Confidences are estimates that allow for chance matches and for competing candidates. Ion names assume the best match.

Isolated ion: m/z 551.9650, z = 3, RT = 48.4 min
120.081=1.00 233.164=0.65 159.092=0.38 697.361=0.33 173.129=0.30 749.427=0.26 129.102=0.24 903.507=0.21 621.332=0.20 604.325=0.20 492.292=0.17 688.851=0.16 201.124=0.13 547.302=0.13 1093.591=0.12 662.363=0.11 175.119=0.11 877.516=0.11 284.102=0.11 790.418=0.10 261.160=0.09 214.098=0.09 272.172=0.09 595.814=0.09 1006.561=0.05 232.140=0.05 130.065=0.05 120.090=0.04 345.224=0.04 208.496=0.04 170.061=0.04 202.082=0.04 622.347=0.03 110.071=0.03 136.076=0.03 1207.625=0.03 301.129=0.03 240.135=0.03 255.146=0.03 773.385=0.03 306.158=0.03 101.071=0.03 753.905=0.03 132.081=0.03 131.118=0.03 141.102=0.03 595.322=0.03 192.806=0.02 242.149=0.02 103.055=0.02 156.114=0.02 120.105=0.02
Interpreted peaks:
mz,ion
120.081,immonium F
159.092,immonium W
175.119,y1
202.082,int NS
232.140,y2
233.164,a2
261.160,b2
301.129,int WN
345.224,y3
492.292,y4
547.302,y9^2
595.322,y10-H2O^2
595.814,y10-NH3^2
604.325,y10^2
621.332,y5
688.851,y11-NH3^2
697.361,y11^2
749.427,y6
753.905,y12^2
877.516,y7
1006.561,y8
1093.591,y9
1207.625,y10
Sequence: FIWNSEKKEFLGR - 99%
PTMs: none
Chemical formula: C78H116N20O20
Calculated monoisotopic mass: 1652.8675 Da
Matched intensity: 68%
Backbone bonds with an ion: 12 of 12
Species: Homo sapiens
Neutral mass: 1652.873 Da

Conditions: Sample from Homo sapiens. Experimental condition: run type: fraction series; material: kidney cortex biopsy, pooled; fraction: gel slice 12. Proteins were subjected to digestion with trypsin. MS/MS acquired on Q Exactive HF.